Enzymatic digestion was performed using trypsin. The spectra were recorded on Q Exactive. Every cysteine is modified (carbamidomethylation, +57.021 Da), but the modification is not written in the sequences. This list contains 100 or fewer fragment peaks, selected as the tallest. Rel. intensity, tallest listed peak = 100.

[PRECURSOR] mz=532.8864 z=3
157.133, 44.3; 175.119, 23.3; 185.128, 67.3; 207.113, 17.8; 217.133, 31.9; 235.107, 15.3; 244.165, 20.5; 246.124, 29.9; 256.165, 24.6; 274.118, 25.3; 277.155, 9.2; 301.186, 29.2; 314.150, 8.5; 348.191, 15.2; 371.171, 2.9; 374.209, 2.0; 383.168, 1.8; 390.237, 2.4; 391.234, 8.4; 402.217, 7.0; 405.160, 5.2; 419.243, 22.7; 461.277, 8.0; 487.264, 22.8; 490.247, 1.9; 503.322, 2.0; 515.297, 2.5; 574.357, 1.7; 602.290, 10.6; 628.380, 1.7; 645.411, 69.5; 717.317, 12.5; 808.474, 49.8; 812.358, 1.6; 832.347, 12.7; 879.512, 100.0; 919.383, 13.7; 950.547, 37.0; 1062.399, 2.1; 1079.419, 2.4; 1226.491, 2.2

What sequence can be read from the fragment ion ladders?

The precursor's neutral mass is 1595.637 Da, given m/z 532.8864 and charge 3+.

y series, read from the C-terminus, beginning at water plus a proton (19.018):
y2 244.165: +225.147 = tentatively K + P, order unknown
y3 301.186: +57.021 = G
y4 487.264: +186.078 = W
y5 602.290: +115.026 = D
y6 717.317: +115.027 = D
y7 832.347: +115.030 = D
y8 919.383: +87.036 = S
y9 1079.419: +160.036 = C(+57.02)
y10 1226.491: +147.072 = F
Gap between the last y ion and the whole peptide (MH+): 370.15 = an unresolved gap

b series, N-terminal residue first, counted from a proton (1.007):
b2 274.118: +273.111 = tentatively C(+57.02) + L/I, or S + W, order unknown
b3 371.171: +97.053 = P

Together the steps give (273.111 Da)PFCSDDDWG(225.147 Da), with each open stretch written as its mass.

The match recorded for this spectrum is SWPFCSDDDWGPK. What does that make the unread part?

- SW: calculated 273.111, observed 273.111
- PK: calculated 225.148, observed 225.147
Peptide mass: 1595.635 Da (calculated).

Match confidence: firm
Annotation: y2 = 244.165 | a2 = 246.124 | b2 = 274.118 | y3 = 301.186 | b3 = 371.171 | internal-PFC = 405.160 | y4 = 487.264 | y5 = 602.290 | y6 = 717.317 | y7 = 832.347 | y8 = 919.383 | y9-NH3 = 1062.399 | y9 = 1079.419 | y10 = 1226.491
Probable second peptide in the scan: LAAYLILMR, charge 2, m/z 532.32; its peaks: y1 = 175.119 | b2 = 185.128 | b3 = 256.165 | y3 = 419.243 | y5 = 645.411 | y6 = 808.474 | y7 = 879.512 | y8 = 950.547